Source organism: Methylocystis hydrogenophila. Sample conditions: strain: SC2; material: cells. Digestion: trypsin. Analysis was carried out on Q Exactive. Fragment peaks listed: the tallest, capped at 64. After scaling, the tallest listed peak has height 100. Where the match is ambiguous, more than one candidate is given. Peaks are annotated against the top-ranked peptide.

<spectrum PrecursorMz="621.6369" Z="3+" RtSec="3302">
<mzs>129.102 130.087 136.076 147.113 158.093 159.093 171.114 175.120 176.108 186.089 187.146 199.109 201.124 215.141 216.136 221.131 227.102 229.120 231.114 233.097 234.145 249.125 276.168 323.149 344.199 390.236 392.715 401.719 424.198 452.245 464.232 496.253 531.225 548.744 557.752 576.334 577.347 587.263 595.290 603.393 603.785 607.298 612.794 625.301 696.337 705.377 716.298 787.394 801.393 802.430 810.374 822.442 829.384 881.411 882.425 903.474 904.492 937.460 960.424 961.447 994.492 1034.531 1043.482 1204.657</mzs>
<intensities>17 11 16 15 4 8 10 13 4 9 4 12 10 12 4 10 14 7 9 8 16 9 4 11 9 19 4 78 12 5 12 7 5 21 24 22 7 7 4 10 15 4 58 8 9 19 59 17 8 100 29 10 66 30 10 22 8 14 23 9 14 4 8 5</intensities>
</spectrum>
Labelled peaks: {"129.102": "y1-H2O", "130.087": "y1-NH3", "136.076": "imm Y", "147.113": "y1", "158.093": "a2", "171.114": "int TP-CO", "186.089": "b2", "199.109": "int TP", "216.136": "y2-H2O", "227.102": "int PE", "233.097": "int MT", "234.145": "y2", "323.149": "b3", "390.236": "y4", "392.715": "y8-H2O++", "401.719": "y8++", "424.198": "b4", "452.245": "y9++", "576.334": "y6", "587.263": "b5", "705.377": "y7", "716.298": "b6", "801.393": "a7", "802.430": "y8", "829.384": "b7", "903.474": "y9", "960.424": "b8", "1034.531": "y10", "1043.482": "b9-H2O"}
Sequence: NAHTYEIMTPESVGVSK [very high, 99%]
Share of listed intensity explained: 58% | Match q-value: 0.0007 | Order taken from the database: N1-A2, S12-V13, G14-V15